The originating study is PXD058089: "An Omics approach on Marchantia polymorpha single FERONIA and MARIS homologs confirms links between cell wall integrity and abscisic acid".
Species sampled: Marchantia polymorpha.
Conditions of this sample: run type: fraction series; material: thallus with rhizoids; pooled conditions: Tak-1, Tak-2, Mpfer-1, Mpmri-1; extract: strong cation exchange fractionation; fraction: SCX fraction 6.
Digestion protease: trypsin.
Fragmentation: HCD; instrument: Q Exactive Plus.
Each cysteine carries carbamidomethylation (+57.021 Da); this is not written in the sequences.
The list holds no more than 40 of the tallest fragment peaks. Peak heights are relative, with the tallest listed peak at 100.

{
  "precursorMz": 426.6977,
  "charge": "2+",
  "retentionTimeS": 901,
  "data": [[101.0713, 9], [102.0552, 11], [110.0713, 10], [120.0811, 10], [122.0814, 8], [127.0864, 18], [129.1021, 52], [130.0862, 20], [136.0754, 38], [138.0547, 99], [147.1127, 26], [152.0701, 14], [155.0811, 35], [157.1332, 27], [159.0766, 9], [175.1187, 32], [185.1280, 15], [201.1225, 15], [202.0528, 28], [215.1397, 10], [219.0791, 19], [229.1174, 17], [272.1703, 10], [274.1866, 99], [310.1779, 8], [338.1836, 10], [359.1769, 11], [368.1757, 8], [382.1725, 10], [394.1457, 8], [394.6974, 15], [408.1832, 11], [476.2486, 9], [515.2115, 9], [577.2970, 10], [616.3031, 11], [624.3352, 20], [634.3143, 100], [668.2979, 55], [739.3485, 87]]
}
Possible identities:
  AM(ox)GTSDVR [0.99]
Modifications: oxidation on M2
Intensity explained: 35%
Backbone bonds with an ion: 5 of 7
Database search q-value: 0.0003
Source protein: 60S ribosomal protein L31 (AXG93_4201s1530, A0A176WCJ7)
Position in protein: 48-55
Order not shown by the fragments: A1-M2, S5-D6
Peak identities:
ion	m/z
b2-CH4SO	155.0811
y1	175.1187
b2	219.0791
y2	274.1866
y7-H2O++	382.1725
precursor-CH4SO++	394.6974
y4	476.2486
b6-CH4SO	515.2115
y5	577.2970
y6-H2O	616.3031
y6	634.3143